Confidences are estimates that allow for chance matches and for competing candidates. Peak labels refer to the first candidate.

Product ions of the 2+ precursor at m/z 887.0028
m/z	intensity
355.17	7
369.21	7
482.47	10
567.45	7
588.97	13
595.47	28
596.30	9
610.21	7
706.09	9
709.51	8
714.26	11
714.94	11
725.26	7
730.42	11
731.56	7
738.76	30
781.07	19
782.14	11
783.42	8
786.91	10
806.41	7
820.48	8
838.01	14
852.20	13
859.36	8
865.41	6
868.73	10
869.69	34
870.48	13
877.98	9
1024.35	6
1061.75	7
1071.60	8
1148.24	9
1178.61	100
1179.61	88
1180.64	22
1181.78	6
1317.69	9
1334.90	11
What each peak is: 1178.61 -> y11 | 1179.61 -> y11 isotope | 595.47 -> b6 | 781.07 -> y15++ | 1334.90 -> y13 | 596.30 -> b6 isotope | 1317.69 -> y13-NH3 | 877.98 -> precursor-H2O++ | 820.48 -> b9 | 567.45 -> a6 | 806.41 -> y7
Candidate peptides:
1) VIIIGVPGAFTPTC(+57.02)SLK (prob. 90%)
Molecular formula: C82H137N19O22S
Error: +0.2 ppm
Share of listed intensity explained: 48%
Backbone bonds with an ion: 5 of 16
Measured neutral mass: 1771.991 Da
Order not fixed by the main ion series: V1-I2, G5-V6, P7-A9, T11-K17

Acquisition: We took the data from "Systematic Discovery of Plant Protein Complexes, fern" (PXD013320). The sample comes from Ceratopteris richardii. Sample details: run type: fraction series; material: frond extract; extract: native extract, size exclusion chromatography. Proteins were digested with trypsin. Acquisition was done on Orbitrap Fusion. Fragment tolerance: 0.5 m/z.